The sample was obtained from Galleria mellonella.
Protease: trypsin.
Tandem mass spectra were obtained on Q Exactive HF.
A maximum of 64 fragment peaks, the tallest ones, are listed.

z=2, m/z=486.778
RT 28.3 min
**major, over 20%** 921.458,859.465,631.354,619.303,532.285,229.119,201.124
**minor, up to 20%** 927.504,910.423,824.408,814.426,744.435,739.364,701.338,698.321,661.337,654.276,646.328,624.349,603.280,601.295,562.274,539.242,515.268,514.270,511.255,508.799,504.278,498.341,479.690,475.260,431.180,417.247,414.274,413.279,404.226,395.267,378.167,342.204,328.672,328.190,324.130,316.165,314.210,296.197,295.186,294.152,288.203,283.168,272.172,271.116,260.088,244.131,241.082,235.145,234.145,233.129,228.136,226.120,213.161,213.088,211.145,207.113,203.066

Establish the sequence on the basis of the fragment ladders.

The neutral mass of the precursor (m/z 486.778, 2+) is 971.541 Da.

y series | from C-terminus | start H2O + H+ (19.018):
y ion 404.226: +385.208 = a gap of unknown composition
y ion 475.260: +71.034 = A
y ion 532.285: +57.025 = G
y ion 631.354: +99.069 = V
y ion 744.435: +113.081 = L/I
y ion 859.465: +115.030 = D
Delta mass, final y ion to intact peptide (MH+): 113.08 = L/I

b series from the N-terminal end, starting value H+ (1.007):
b2 229.119: +228.112 = a gap that could be D + L/I, or E + V, or M + P
b3 342.204: +113.085 = L/I

Partial sequence: LDLVGA(385.208 Da). L is written for L/I.

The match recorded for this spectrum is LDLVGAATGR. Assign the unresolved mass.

385.208 = ATGR (calculated 385.207)
The whole peptide comes to 971.540 Da, against 971.541 measured.

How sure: 0.99
Peak assignments:
- 532.285: y(6)
- 631.354: y(7)
- 229.119: b(2)
- 859.465: y(9)
- 201.124: a(2)
- 314.210: a(3)
- 744.435: y(8)
- 475.260: y(5)
- 404.226: y(4)
- 316.165: y(3)-NH3
- 228.136: int(VGA)
- 342.204: b(3)
- 514.270: y(6)-H2O
- 244.131: int(AAT)
- 213.161: int(LV)
- 226.120: int(AAT-H2O)